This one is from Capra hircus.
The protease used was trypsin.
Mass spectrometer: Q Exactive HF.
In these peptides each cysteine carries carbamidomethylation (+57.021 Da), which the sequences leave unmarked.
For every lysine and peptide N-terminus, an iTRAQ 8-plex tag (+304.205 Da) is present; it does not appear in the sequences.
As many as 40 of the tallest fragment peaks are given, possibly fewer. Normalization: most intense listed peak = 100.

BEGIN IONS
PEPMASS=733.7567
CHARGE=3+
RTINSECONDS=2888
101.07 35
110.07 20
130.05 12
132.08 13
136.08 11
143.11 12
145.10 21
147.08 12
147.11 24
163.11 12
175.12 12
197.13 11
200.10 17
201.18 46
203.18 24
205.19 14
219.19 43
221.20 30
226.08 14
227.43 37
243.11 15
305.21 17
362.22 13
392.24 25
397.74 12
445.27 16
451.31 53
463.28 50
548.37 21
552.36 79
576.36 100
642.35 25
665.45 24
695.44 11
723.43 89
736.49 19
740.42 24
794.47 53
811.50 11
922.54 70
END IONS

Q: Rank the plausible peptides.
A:
1) SALFAQLNQGEAITK: firm, 99%

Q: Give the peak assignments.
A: 101.07 -> imm Q, 200.10 -> int. AQ, 243.11 -> int. NQ, 305.21 -> tag ion, 392.24 -> b1, 445.27 -> b2-H2O, 451.31 -> y1, 463.28 -> b2, 548.37 -> a3, 552.36 -> y2, 576.36 -> b3, 665.45 -> y3, 695.44 -> a4, 723.43 -> b4, 736.49 -> y4, 794.47 -> b5, 922.54 -> b6

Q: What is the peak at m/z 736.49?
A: The ion at m/z 736.49 is y4, corresponding to the last 4 residues (AITK), charge 1+.

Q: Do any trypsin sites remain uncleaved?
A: None present.

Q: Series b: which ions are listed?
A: b1, b2, b3, b4, b5 and b6.

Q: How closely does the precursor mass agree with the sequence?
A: By calculation the m/z is 733.7580, which means an error of -1.7 ppm.